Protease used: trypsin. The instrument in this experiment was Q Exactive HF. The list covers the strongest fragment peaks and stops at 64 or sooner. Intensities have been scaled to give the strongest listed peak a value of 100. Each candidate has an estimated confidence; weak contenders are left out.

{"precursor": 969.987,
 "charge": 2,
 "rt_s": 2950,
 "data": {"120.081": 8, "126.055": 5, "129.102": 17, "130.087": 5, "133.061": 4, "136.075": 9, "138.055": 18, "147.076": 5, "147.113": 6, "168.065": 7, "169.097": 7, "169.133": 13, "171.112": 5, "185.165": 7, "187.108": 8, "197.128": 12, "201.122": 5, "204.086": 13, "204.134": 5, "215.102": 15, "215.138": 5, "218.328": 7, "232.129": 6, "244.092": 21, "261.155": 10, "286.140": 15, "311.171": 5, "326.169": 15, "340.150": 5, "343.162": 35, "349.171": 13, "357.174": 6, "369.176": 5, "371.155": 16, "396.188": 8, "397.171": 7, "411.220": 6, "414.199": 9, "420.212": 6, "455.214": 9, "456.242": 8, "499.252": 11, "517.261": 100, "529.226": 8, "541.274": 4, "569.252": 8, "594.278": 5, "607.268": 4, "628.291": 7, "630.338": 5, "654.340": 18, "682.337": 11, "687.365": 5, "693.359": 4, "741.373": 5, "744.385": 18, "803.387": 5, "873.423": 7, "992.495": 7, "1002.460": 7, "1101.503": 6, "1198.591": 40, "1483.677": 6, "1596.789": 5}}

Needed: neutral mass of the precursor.
1937.959 Da [(m/z − 1.00728) × 2].

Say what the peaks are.
m/z 517.261: y5
m/z 1198.591: y12
m/z 343.162: b3
m/z 244.092: DQ internal
m/z 744.385: y8
m/z 129.102: y1-H2O
m/z 371.155: PASD internal
m/z 326.169: DIP internal
m/z 215.102: b2
m/z 286.140: LGD internal
m/z 349.171: y3
m/z 169.133: PV-CO internal
m/z 197.128: PV internal
m/z 499.252: y5-H2O
m/z 455.214: PVEE internal
m/z 414.199: DQLG internal
m/z 456.242: b4
m/z 569.252: PVEEGG internal
m/z 187.108: a2
m/z 169.097: PA internal
m/z 628.291: b6
m/z 873.423: y9
m/z 1002.460: y10
m/z 357.174: DQL internal
m/z 147.113: y1
m/z 420.212: y4
m/z 130.087: y1-NH3
m/z 741.373: b7
m/z 1596.789: y16
m/z 687.365: y7
m/z 630.338: y6
m/z 171.112: LG internal

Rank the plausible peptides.
VDQLGDIPVEEGGLPASDK
Match probability: 99%
Other candidates: none found

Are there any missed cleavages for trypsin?
No.

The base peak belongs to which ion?
It is y5 at m/z 517.261: the last 5 residues (PASDK), charge 1+.

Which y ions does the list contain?
y1, y3, y4, y5, y6, y7, y8, y9, y10, y12 and y16.